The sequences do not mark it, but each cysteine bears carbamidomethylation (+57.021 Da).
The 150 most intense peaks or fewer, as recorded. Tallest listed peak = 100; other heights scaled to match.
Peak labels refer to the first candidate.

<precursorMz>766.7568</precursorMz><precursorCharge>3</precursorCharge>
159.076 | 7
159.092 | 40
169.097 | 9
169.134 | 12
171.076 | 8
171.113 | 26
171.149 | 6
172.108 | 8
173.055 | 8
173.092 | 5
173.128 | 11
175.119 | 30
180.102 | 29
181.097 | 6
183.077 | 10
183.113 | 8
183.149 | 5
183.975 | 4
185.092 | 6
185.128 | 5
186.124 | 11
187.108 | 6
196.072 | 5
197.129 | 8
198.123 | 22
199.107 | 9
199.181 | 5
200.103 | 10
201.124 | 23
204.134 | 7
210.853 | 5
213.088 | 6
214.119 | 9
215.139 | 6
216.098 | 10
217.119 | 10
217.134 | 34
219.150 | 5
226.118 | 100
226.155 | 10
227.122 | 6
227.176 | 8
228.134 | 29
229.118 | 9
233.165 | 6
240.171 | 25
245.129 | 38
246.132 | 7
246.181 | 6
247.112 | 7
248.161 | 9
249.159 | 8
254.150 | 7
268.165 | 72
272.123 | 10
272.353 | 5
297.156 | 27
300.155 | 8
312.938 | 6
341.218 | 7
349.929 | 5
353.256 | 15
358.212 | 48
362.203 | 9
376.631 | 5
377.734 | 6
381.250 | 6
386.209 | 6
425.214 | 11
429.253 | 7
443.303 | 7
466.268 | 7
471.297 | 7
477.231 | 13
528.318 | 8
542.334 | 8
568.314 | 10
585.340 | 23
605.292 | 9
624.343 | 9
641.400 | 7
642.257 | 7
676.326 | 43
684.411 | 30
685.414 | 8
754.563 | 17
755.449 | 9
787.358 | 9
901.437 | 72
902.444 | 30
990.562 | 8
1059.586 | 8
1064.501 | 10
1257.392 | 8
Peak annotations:
m/z 248.16: y2
m/z 362.20: y3
m/z 477.23: y4
m/z 605.29: y5
m/z 676.33: y6
m/z 901.44: y8
m/z 1064.50: y9
m/z 171.11: b2
m/z 268.17: b3
m/z 528.32: b5
m/z 641.40: b6
m/z 755.45: b7
m/z 173.09: y3-NH3++
m/z 787.36: y7-NH3
m/z 240.17: a3
m/z 254.15: internal VPG
m/z 297.16: internal PQA
m/z 341.22: internal LLN
m/z 358.21: internal PFL
m/z 381.25: internal PGLL
m/z 425.21: internal PQAQ
m/z 471.30: internal PFLL
m/z 585.34: internal PFLLN
m/z 684.41: internal PFLLNV
m/z 685.41: internal PFLLNV 13C
m/z 902.44: y8 13C
Candidate sequences:
1. VAPFLLNVPGLLYPQAQDNTK, probability 99%
Modifications: none
Elemental formula: C107H168N26O30
Theoretical neutral mass: 2297.2420 Da
Precursor mass error: +2.9 ppm
Bonds covered: 12 of 20
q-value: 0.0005
Observed mass: 2297.249 Da

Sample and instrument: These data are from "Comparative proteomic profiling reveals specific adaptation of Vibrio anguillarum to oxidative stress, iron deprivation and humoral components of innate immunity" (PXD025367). The sample: organism: Vibrio anguillarum. Proteins were digested with trypsin. Fragmentation was carried out by HCD, with Q Exactive as the instrument.